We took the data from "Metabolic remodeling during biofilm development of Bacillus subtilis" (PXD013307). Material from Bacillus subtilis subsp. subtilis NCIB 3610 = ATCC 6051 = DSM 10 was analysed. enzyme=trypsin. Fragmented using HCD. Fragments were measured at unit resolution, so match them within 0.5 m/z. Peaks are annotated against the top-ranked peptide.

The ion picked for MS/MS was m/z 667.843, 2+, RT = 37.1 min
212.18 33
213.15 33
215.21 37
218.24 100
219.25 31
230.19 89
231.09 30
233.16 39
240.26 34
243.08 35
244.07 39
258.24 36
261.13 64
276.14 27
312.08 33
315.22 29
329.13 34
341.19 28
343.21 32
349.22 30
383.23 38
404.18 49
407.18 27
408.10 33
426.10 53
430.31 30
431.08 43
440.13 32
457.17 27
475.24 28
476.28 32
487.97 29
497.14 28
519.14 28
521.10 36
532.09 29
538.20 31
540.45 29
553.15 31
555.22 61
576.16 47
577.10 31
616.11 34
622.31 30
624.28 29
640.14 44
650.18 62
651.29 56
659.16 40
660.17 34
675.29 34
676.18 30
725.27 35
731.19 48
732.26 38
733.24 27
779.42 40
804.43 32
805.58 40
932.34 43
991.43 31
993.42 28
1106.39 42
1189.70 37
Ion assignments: 218.24 = y2; 404.18 = y3; 475.24 = y4; 576.16 = y5; 675.29 = y6; 804.43 = y7; 230.19 = b2; 457.17 = y4-H2O; 212.18 = b2-H2O; 213.15 = b2-NH3; 659.16 = parent-H2O(2+)
Sequence: KTDWEVTAWAK
Estimated confidence: 99%
Molecular formula: C62H91N15O18
Monoisotopic mass: 1333.6667 Da
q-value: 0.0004
Source protein: Imidazole glycerol phosphate synthase subunit HisF (hisF, O34727)
Species: Bacillus subtilis